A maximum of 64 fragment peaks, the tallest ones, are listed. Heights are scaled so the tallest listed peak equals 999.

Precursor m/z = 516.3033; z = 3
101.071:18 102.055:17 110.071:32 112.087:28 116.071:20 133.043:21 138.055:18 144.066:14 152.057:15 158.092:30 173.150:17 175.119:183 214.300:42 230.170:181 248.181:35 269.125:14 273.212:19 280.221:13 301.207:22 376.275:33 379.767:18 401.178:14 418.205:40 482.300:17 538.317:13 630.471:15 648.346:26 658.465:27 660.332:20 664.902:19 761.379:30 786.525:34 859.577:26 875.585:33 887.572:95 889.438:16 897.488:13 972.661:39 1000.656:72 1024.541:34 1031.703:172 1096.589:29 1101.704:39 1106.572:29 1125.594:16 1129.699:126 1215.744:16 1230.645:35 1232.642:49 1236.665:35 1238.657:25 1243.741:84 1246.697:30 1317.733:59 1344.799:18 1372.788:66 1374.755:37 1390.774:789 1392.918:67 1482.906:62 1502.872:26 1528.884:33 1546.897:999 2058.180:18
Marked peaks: y1 at 175.119; y3 at 418.205; y5 at 660.332; y6 at 761.379; y7 at 889.438; y8 at 1246.697; b1 at 301.207; b2 at 658.465; b3 at 786.525; b4 at 887.572; b5 at 1000.656; b6 at 1129.699; b7 at 1243.741; b8 at 1372.788; y1-NH3 at 158.092; y3-NH3 at 401.178; a1 at 273.212; a2 at 630.471; a4 at 859.577; a5 at 972.661; a6 at 1101.704; a7 at 1215.744; a8 at 1344.799; parent at 1546.897; Q immonium at 101.071; E immonium at 102.055; R-NH3 immonium at 112.087; whole tag at 230.170
Ranking:
#1 [+229.1629]-AK[+229.1629]QTLENER (prob. 0.99)
Modified residues: a TMT 6/10/11-plex tag on the N-terminus and a TMT 6/10/11-plex tag on K2; Formula: C60[13C]8H117N17[15N]2O21; Calculated monoisotopic mass: 1545.8881 Da; Precursor mass error: +0.0 ppm; Cleavages seen: 8 of 8; From protein: Myosin-9 (MYH9, P35579); Organism: Homo sapiens; Neutral mass: 1545.888 Da; Residues the ladder does not order: none

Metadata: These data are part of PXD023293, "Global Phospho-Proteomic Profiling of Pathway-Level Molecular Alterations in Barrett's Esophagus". The analysed material came from Homo sapiens. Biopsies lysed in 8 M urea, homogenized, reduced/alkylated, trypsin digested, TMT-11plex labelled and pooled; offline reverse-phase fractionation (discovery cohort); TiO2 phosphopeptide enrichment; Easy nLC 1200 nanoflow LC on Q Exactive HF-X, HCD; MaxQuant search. Conditions of this sample: material: esophageal biopsy; multiplexed: Barrett's esophagus, paired adjacent normal and non-Barrett's control biopsies. Digestion: trypsin. Mass spectrometer used: Q Exactive HF-X. The peak lists were processed by MaxQuant, which moves fragments of known charge to their 1+ m/z.